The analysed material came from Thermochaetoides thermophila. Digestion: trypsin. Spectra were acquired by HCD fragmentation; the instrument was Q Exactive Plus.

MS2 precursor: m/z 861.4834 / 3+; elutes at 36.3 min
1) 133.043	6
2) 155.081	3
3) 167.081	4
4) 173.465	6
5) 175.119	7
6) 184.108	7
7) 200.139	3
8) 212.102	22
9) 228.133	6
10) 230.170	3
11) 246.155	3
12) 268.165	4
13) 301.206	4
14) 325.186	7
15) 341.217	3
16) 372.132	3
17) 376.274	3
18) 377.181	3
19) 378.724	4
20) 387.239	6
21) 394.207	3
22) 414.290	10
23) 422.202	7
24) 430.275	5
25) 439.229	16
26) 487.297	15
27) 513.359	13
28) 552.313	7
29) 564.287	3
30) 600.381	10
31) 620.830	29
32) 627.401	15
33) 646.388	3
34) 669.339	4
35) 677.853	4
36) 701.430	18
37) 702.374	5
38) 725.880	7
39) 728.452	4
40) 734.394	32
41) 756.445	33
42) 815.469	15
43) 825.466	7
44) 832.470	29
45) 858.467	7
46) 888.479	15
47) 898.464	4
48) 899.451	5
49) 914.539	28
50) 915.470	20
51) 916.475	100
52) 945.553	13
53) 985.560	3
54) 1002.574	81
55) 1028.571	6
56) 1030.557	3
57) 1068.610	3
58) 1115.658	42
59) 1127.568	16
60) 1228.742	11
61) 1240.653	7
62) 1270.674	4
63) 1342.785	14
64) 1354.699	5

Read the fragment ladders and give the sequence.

At charge 3+, a precursor m/z of 861.4834 gives a neutral mass of 2581.428 Da.

y series read C-terminus first; origin at water plus a proton (19.018):
y1 175.119: +156.101 = R
y2 246.155: +71.036 = A
y4 430.275: +184.120 = a gap (could be A + L/I, in either order)
y5 487.297: +57.022 = G
y6 600.381: +113.084 = L/I
y7 701.430: +101.049 = T
y8 832.470: +131.040 = M
y9 945.553: +113.083 = L/I
y10 1002.574: +57.021 = G
y11 1115.658: +113.084 = L/I
y12 1228.742: +113.084 = L/I
y13 1342.785: +114.043 = N
Delta (MH+ - last y): 1239.65 = a stretch of undetermined residues

From the N-terminus, the b series, with one proton (1.007) as its origin:
b1 301.206: +300.199 = A with the terminal +229.16
b2 414.290: +113.084 = L/I
b3 513.359: +99.069 = V
b4 627.401: +114.042 = N
b5 756.445: +129.044 = E
b6 916.475: +160.030 = C(+57.02)
b8 1127.568: +211.093 = a gap (could be N + P, in either order)
b9 1240.653: +113.085 = L/I
b10 1354.699: +114.046 = N

These steps get as far as [TMT6plex]-ALVNEC[Carbamidomethyl]<211.093>LNLLGLMTLG<184.120>AR, leaving the gaps open. Any L could be I.

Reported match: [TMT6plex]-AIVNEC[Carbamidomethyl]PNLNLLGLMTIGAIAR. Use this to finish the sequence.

PN weighs 211.096, for the gap of 211.093.
AI weighs 184.121, for the gap of 184.120.
Whole peptide: calculated 2581.429 Da, measured 2581.428.

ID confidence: 99%
Peak identities:
  133.043 immonium C(cam)
  175.119 y1+
  184.108 internal PN-CO
  200.139 internal NL-CO
  212.102 internal PN
  228.133 internal NL
  230.170 intact tag
  246.155 y2+
  301.206 b1+
  325.186 internal PNL
  341.217 internal LNL
  372.132 internal C[Carbamidomethyl]PN
  414.290 b2+
  430.275 y4+
  439.229 internal PNLN
  487.297 y5+
  513.359 b3+
  552.313 internal PNLNL
  600.381 y6+
  627.401 b4+
  701.430 y7+
  728.452 a5+
  756.445 b5+
  825.466 y16-NH3++
  832.470 y8+
  888.479 a6+
  898.464 b6-H2O+
  899.451 b6-NH3+
  916.475 b6+
  945.553 y9+
  1002.574 y10+
  1115.658 y11+
  1127.568 b8+
  1228.742 y12+
  1240.653 b9+
  1342.785 y13+
  1354.699 b10+